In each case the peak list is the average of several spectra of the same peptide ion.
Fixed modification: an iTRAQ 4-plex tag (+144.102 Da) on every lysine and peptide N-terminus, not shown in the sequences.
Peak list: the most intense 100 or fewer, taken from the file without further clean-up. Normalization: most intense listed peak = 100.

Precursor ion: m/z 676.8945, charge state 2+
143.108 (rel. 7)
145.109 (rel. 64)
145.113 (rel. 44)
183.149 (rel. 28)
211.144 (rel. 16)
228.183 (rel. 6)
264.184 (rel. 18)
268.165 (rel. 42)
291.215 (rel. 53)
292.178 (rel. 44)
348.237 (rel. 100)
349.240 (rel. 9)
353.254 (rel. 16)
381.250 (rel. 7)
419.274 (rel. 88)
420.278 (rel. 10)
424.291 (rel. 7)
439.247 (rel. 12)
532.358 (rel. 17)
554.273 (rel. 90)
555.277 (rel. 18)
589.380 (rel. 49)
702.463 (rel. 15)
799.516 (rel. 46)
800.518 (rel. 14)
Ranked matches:
- FFDPLGLAGK	confident, 99%
Molecular formula: C60[13C]6H101N13[15N]2O15
Intensity explained: 90%
Explained peaks:
y1	291.22
y2	348.24
y3	419.27
y4	532.36
y5	589.38
y6	702.46
y7	799.52
b1	292.18
b2	439.25
b3	554.27
a1	264.18
internal PL-CO	183.15
internal PL	211.14
internal PLG	268.17
internal PLGL	381.25
intact tag	145.11
y2 M+1	349.24
y3 M+1	420.28
b3 M+1	555.28
y7 M+1	800.52

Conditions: Sample from Arabidopsis thaliana. The fragments were produced by HCD.